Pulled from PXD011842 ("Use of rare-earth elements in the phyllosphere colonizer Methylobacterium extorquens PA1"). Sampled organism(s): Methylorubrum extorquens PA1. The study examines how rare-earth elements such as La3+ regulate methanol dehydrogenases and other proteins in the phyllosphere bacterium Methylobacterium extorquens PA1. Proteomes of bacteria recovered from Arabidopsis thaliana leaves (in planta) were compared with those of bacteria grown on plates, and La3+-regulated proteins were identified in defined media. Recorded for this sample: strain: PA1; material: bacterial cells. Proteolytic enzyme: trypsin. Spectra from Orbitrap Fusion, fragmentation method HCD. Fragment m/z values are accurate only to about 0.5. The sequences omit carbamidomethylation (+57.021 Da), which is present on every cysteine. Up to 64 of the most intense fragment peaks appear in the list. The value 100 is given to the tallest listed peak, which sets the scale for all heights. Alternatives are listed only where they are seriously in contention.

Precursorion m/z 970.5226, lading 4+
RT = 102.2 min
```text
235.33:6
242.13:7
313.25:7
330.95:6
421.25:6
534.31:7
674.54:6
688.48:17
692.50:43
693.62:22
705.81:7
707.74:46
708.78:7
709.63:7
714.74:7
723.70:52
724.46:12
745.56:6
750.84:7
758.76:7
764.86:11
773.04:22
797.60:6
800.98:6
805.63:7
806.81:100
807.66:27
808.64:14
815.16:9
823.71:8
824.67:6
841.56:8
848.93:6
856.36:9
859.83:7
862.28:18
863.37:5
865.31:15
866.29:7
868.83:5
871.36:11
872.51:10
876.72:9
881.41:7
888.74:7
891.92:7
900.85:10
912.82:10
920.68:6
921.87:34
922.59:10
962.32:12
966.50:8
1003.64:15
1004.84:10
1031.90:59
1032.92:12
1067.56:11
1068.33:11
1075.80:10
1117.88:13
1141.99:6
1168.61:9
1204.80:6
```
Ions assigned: 692.50 = y6; 805.63 = y7 +I; 876.72 = y8 +A; 1075.80 = y10 +AQ; 707.74 = y13++ +PIQ; 806.81 = y15++ +PT; 871.36 = y16++ +E; 921.87 = y17++ +T; 1031.90 = y19++ +GY; 1067.56 = y20++ +A; 1117.88 = y21++ +T; 235.33 = b2 +SF; 421.25 = b4 +AD; 534.31 = b5 +L; 723.70 = b14++; 773.04 = b15++ +V; 823.71 = b16++ +T; 674.54 = y6-H2O; 900.85 = b18-H2O++; 1168.61 = y22++ or b34-H2O+++; 693.62 = y6 isotope
Proposed peptides:
* SFADLGLSDKVLQAVTTAGYTEPTPIQAQAIPHVLAR (confidence 90%)
Modifications: none
Precursor error: +0.9 ppm
Intensity explained: 56%
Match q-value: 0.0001